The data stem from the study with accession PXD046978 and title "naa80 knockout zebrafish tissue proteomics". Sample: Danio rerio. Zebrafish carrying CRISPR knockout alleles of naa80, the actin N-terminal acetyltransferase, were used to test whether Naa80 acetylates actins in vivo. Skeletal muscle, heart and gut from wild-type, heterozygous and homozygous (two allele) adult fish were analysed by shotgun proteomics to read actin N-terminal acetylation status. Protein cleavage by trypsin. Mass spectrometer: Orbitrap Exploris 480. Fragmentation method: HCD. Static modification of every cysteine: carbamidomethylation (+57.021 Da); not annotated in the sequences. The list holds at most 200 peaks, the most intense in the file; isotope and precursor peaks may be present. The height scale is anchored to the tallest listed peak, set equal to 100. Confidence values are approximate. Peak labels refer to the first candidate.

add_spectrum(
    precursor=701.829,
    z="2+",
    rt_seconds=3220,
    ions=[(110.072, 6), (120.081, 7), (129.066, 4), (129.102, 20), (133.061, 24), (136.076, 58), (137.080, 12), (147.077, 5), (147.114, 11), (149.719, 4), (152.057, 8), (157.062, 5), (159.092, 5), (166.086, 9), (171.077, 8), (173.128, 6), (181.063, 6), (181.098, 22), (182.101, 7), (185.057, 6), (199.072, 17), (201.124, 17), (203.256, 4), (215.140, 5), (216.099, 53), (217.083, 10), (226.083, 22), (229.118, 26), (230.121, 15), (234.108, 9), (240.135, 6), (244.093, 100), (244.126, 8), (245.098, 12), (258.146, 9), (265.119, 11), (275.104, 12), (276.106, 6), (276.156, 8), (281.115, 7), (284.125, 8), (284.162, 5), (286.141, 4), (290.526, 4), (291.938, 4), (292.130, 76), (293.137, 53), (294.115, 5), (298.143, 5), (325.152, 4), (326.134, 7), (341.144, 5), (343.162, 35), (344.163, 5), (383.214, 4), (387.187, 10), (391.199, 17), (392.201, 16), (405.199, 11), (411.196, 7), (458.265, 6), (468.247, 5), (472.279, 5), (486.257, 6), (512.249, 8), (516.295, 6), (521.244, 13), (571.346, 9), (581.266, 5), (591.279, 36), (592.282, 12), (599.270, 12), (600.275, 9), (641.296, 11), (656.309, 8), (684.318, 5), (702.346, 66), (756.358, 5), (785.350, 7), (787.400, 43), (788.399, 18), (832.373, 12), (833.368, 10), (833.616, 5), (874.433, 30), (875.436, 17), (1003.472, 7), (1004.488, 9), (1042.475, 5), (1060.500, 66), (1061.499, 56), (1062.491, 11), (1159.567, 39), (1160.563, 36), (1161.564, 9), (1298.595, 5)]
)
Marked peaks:
129.102: y1-H2O
147.114: y1
159.092: immonium W
199.072: int(ES-H2O)
201.124: int(EV-CO)
216.099: a2
217.083: int(ES)
226.083: b2-H2O
229.118: int(EV)
244.093: b2
245.098: b2 13C
258.146: y2-H2O
276.156: y2
284.162: int(SPV)
286.141: int(EVG)
325.152: b3-H2O
326.134: b3-NH3
343.162: b3
344.163: b3 13C
387.187: y3-H2O
405.199: y3
512.249: int(PVWE)
591.279: y4
592.282: y4 13C
641.296: int(PVWEE)
787.400: y6
788.399: y6 13C
874.433: y7
875.436: y7 13C
1003.472: y8
1060.500: y9
1061.499: y9 13C
1159.567: y10
1160.563: y10 13C
1161.564: y10 13C2
Putative IDs:
- NEVGESPVWEEK (0.99)
Monoisotopic mass: 1401.6412 Da
Backbone bonds with an ion: 9 of 11
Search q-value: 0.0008
Order not fixed by the main ion series: N1-E2, P7-V8